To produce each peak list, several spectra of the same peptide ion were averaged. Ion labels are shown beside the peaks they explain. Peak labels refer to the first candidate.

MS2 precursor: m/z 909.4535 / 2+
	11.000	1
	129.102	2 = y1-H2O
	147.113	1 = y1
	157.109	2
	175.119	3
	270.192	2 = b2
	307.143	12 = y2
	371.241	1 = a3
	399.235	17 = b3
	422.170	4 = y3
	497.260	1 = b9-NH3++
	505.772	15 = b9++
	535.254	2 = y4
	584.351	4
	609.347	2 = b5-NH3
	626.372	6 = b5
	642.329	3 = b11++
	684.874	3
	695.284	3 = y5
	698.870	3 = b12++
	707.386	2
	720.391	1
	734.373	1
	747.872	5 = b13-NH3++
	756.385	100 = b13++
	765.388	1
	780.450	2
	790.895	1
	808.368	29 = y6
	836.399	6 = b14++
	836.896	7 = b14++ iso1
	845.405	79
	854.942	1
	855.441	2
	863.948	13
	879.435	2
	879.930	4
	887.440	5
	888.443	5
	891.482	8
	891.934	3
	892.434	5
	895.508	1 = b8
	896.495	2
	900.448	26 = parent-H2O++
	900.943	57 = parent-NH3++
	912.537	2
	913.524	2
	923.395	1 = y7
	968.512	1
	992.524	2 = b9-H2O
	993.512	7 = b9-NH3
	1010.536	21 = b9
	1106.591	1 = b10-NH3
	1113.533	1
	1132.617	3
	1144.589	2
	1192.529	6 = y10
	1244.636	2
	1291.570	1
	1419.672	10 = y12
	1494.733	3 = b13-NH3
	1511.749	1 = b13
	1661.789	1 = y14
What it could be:
* RLEARPTADLC[Carbamidomethyl]IDC[Carbamidomethyl]K, probability 0.99
Calculated mass: 1816.8924 Da; Source protein: RNA polymerase-binding transcription factor DksA (dksA, P0ABS1); Location: 125-139; Organism: Escherichia coli

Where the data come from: organism=Escherichia coli. Fragmentation by HCD.